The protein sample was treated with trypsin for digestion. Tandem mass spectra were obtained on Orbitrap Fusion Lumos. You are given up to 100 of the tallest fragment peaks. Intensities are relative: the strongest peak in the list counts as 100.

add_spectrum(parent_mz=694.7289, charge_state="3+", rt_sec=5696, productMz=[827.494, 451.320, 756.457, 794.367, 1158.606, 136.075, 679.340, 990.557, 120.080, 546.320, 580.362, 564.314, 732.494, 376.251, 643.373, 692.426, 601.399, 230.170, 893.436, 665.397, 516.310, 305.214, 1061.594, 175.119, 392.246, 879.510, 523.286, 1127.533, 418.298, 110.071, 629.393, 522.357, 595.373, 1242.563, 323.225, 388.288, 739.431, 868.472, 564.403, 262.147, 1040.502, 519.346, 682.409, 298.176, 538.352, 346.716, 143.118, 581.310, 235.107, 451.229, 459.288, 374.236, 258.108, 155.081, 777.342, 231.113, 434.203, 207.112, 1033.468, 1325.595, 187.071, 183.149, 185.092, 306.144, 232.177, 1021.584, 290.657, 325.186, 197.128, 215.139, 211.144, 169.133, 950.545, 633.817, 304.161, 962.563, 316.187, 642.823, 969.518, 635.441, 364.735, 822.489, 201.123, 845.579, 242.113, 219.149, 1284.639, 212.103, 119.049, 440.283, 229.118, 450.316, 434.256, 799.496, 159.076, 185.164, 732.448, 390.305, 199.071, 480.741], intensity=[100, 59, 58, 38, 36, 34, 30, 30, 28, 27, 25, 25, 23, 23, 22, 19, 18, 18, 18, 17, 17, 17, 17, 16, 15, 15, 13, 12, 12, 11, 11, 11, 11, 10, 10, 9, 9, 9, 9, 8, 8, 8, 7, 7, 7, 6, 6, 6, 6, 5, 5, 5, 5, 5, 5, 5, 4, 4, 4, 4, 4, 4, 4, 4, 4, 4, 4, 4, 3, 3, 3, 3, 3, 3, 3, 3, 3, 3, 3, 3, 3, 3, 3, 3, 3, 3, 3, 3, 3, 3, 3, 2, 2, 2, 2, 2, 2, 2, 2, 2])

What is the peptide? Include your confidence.
* [TMTpro]-SPGPLAYAAAGELEK[TMTpro]: high, 99%

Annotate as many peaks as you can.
[(827.494, "b6"), (451.320, "y1"), (756.457, "b5"), (136.075, "Y immonium"), (990.557, "b7"), (546.320, "b3"), (580.362, "y2"), (564.314, "y14(3+)"), (643.373, "b4"), (305.214, "cleaved tag"), (1061.594, "b8"), (392.246, "b1"), (879.510, "y5"), (258.108, "int. AGE"), (306.144, "int. AYA"), (1021.584, "y7"), (950.545, "y6"), (962.563, "a7"), (822.489, "y4"), (799.496, "a6")]